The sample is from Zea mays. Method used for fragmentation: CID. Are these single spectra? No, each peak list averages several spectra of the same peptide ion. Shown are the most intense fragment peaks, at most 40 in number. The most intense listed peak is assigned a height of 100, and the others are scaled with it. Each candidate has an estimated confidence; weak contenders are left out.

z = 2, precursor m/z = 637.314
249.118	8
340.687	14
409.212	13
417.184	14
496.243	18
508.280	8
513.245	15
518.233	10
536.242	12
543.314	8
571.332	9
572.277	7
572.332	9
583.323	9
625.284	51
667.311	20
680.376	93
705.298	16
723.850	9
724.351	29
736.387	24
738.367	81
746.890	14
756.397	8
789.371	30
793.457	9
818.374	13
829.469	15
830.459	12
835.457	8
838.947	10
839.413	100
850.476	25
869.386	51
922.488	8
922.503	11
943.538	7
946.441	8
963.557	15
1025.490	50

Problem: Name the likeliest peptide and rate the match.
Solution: FTWTIESFSR
Chance of being right: 0.99
Alternative assignments: none close

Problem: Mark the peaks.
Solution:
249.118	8 b2
340.687	14 ?
409.212	13 y3
417.184	14 b3-H2O
496.243	18 y4
508.280	8 ?
513.245	15 y8^2
518.233	10 b4-H2O
536.242	12 b4
543.314	8 ?
571.332	9 ?
572.277	7 ?
572.332	9 ?
583.323	9 ?
625.284	51 y5
667.311	20 ?
680.376	93 ?
705.298	16 ?
723.850	9 ?
724.351	29 ?
736.387	24 ?
738.367	81 y6
746.890	14 ?
756.397	8 ?
789.371	30 ?
793.457	9 ?
818.374	13 ?
829.469	15 ?
830.459	12 ?
835.457	8 ?
838.947	10 ?
839.413	100 y7
850.476	25 ?
869.386	51 ?
922.488	8 ?
922.503	11 ?
943.538	7 ?
946.441	8 ?
963.557	15 ?
1025.490	50 y8

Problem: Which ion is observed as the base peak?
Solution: m/z 839.413, ion y7, the last 7 residues (TIESFSR), charge 1+.

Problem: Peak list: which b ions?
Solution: b2 and b4.

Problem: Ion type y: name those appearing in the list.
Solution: y3, y4, y5, y6, y7 and y8.

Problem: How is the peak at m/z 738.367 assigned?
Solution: That's y6 at m/z 738.367, in other words the last 6 residues (IESFSR), charge 1+.